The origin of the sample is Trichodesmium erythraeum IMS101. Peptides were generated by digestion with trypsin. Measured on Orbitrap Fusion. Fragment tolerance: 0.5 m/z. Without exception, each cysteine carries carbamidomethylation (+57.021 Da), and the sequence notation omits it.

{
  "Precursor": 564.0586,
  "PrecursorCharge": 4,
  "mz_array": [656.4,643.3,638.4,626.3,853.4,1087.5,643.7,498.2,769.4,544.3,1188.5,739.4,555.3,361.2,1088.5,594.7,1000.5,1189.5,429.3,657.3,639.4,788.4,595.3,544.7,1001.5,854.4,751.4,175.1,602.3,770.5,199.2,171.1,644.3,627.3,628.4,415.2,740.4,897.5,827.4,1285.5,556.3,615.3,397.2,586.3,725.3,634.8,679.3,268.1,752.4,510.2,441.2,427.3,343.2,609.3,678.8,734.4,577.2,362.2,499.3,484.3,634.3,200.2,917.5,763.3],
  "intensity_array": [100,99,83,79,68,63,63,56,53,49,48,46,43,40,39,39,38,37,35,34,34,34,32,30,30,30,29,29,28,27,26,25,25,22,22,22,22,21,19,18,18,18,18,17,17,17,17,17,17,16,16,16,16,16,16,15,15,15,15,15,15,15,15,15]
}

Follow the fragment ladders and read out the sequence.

A precursor at m/z 564.0586 with charge 4+ means a neutral mass of 2252.205 Da.

y ladder from the C-terminus, baseline water + proton = 19.018:
y1 175.1: +156.1 = R
y2 361.2: +186.1 = W
y3 498.2: +137.0 = H
y4 626.3: +128.1 = K/Q
y5 739.4: +113.1 = L/I
y6 853.4: +114.0 = N
y7 1000.5: +147.1 = F
y8 1087.5: +87.0 = S
y9 1188.5: +101.0 = T
y10 1285.5: +97.0 = P
Remainder from the last y ion to MH+: 967.7 = a gap (residues unknown)

b series, read from the N-terminus, starting from a proton (1.007):
b ion 484.3: +483.3 = a gap (residues unknown)
b ion 555.3: +71.0 = A
b ion 656.4: +101.1 = T
b ion 769.4: +113.0 = L/I
b ion 897.5: +128.1 = K/Q

Given the precursor mass, the b ion at 897.5 and the y ion at 1285.5 break bonds that are 71.2 apart: A

Partial sequence: <483.3>ATL(K/Q)APTSFNL(K/Q)HWR. Any L could be I.

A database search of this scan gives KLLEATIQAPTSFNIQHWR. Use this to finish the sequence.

The gap of 483.3 is KLLE, calculated 483.306.
Whole peptide: calculated 2252.207 Da, measured 2252.205.

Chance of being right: 99%
What each peak is:
b6+	656.4
y10++	643.3
b6-H2O+	638.4
y4+	626.3
y6+	853.4
y8+	1087.5
y3+	498.2
b7+	769.4
y8++	544.3
y9+	1188.5
y5+	739.4
b5+	555.3
y2+	361.2
y8+ M+1	1088.5
y9++	594.7
y7+	1000.5
y9+ M+1	1189.5
y10+++	429.3
b6+ M+1	657.3
b6-H2O+ M+1	639.4
y7+ M+1	1001.5
y6+ M+1	854.4
b7-H2O+	751.4
y1+	175.1
b7+ M+1	770.5
y5+ M+1	740.4
b8+	897.5
y10+	1285.5
b5+ M+1	556.3
y11++	679.3
y6++	427.3
y2-H2O+	343.2
y4-NH3+	609.3
y3+ M+1	499.3
b4+	484.3